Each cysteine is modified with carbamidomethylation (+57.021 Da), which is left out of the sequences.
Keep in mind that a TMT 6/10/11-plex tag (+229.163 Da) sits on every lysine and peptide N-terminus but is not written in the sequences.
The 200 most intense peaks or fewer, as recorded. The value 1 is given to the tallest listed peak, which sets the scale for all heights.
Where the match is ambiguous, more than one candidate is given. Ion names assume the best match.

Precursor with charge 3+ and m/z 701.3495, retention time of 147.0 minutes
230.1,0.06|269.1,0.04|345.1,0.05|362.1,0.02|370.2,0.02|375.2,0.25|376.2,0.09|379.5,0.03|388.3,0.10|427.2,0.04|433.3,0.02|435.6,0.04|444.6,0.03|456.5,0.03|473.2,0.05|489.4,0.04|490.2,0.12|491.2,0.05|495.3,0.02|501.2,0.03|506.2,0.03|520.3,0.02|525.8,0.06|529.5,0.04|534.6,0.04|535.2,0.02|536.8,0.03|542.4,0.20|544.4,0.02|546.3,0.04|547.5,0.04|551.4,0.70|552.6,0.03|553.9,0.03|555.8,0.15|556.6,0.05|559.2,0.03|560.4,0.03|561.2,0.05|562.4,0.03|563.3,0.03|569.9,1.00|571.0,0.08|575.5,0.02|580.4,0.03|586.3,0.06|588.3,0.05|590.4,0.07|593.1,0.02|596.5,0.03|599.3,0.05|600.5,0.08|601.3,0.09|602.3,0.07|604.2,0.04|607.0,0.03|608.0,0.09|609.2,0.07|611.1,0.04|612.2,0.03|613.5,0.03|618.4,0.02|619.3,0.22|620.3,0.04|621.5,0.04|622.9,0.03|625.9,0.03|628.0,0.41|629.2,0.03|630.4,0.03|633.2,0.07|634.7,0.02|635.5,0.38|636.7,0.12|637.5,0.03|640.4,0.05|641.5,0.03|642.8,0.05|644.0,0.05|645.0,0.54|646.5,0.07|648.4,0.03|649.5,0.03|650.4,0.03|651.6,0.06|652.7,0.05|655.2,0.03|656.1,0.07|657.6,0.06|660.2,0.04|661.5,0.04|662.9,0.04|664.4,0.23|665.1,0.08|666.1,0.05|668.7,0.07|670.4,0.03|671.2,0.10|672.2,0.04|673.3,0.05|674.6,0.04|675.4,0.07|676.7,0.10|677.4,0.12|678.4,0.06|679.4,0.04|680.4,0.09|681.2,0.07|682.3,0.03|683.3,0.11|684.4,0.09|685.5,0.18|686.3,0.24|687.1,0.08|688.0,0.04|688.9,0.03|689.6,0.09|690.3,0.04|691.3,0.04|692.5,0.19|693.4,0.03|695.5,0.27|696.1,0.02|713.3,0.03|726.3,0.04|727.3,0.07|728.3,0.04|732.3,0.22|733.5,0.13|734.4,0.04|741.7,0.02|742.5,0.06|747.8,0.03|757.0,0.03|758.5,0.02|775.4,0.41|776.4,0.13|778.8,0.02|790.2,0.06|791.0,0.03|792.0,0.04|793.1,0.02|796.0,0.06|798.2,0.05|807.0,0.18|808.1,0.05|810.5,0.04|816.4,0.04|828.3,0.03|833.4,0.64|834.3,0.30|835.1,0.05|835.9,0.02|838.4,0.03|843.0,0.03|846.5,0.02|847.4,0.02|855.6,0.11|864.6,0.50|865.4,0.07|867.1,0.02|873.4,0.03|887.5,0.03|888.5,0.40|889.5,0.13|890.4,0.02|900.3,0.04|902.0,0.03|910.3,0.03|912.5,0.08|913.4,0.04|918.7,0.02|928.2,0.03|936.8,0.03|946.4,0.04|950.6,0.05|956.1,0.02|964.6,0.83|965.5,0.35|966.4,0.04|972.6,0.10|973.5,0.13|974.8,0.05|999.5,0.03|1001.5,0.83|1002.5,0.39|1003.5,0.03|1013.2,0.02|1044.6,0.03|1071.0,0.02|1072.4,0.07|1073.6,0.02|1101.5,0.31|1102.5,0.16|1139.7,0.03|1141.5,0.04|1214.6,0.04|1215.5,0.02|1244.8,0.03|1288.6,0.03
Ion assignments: y3 = 375.2; y4 = 490.2; y5 = 619.3; y6 = 732.3; y7 = 833.4; y9 = 1101.5; y9^2 = 551.4; y10 = 1214.6; y10^2 = 608.0; y11^2 = 664.4; b3 = 546.3; b5 = 775.4; b5^2 = 388.3; b6 = 888.5; b7 = 1001.5; b8^2 = 569.9; b9^2 = 635.5; b10^2 = 686.3; b12^2 = 807.0; b13^2 = 864.6; y5-H2O = 601.3; y9-H2O^2 = 542.4; b13-H2O^2 = 855.6; a7 = 973.5; b15^2 or y8 = 964.6; p-H2O^3 = 695.5; y3 isotope = 376.2; y4 isotope = 491.2; y5 isotope = 620.3; y6 isotope = 733.5; b5 isotope = 776.4; y7 isotope = 834.3; b6 isotope = 889.5; b7 isotope = 1002.5; y9 isotope = 1102.5; y10 isotope = 1215.5
Suggested sequence: TSQNDLLHMTLEDAER
Match confidence: 99%
PTMs: only the fixed ones
Molecular formula: C84[13C]4H145N24[15N]O32S
Monoisotopic mass: 2101.0313 Da
Precursor error: -2.2 ppm
Matched intensity: 54%
Cleavages seen: 10 of 15
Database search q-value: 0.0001
Protein's organism: Rattus norvegicus
Specificity: one end was not made by the enzyme
Stretches of unproven order: T1-Q3, N4-D5, A14-R16

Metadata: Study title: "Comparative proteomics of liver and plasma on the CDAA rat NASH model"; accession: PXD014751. Sample species: Rattus norvegicus. Sample details: strain: Han Wistar (RjHan:WI); time: 12 weeks on diet; diet: CDAA and CSAA animals mixed in one TMT plex. For digestion, trypsin was used. Instrument = Orbitrap Fusion Lumos; fragmentation = CID. Fragment tolerance: 0.5 m/z.